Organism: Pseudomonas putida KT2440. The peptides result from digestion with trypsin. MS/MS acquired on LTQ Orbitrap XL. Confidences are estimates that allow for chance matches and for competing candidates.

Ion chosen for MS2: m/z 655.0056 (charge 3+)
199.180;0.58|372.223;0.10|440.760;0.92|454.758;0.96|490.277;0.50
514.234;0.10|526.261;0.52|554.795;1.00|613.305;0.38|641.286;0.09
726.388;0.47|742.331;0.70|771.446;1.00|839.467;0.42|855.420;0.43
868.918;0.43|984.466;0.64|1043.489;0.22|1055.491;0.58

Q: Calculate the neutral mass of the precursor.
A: 1961.995 Da, the result of (m/z minus 1.00728) times 3.

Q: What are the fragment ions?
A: y4 526.261, y5 641.286, y6 742.331, y7 855.420, y8 984.466, y9 1055.491, y15^2 868.918, b7 771.446, b8^2 454.758, b9^2 490.277, b10^2 554.795, a2 199.180

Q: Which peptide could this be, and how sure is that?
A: LISRPGFHAELTDYTSR
P(correct): 0.99

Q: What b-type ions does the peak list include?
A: b7, b8, b9 and b10.